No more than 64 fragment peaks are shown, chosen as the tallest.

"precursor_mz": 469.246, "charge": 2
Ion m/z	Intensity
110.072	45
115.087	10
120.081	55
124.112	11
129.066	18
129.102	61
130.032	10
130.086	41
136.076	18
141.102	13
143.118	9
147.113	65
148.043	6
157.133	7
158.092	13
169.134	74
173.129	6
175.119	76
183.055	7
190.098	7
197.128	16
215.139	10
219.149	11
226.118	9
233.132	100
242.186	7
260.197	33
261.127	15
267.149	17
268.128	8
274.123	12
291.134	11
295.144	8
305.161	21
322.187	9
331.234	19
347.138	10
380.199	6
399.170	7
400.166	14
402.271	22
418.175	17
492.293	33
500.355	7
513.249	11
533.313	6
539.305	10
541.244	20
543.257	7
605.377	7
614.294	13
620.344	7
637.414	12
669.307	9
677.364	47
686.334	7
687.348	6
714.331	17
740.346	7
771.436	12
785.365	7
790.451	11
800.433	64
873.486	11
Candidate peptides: {"M(+15.99)LGSMAALK": "firm"}
Explained intensity: 39%; Backbone bonds with an ion: 8 of 8; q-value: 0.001; Taxon: Spodoptera frugiperda; Order taken from the database: none
Fragment ions: 129.102 y_1-H2O+, 130.086 y_1-NH3+, 147.113 y_1+, 197.128 b_2-CH4SO+, 233.132 a_2+, 242.186 y_2-H2O+, 260.197 y_2+, 261.127 b_2+, 274.123 MAA internal, 331.234 y_3+, 347.138 GSMA internal, 402.271 y_4+, 533.313 y_5+, 543.257 b_6-CH4SO+, 614.294 b_7-CH4SO+, 620.344 y_6+, 677.364 y_7+, 790.451 y_8+

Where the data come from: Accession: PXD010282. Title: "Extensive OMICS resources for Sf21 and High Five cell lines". The study covers Spodoptera frugiperda and Trichoplusia ni. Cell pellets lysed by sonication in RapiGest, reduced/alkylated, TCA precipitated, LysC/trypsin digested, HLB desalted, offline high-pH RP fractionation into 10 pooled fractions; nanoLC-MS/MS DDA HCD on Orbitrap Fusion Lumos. The sample: strain: Sf21; material: cells; extract: tryptic peptides, high pH reversed-phase prefractionated; method: MaxQuant Andromeda peak list, HCD FTMS. The peptides come from proteins digested with trypsin. Where isotope peaks gave a fragment's charge, it was converted to its singly charged m/z.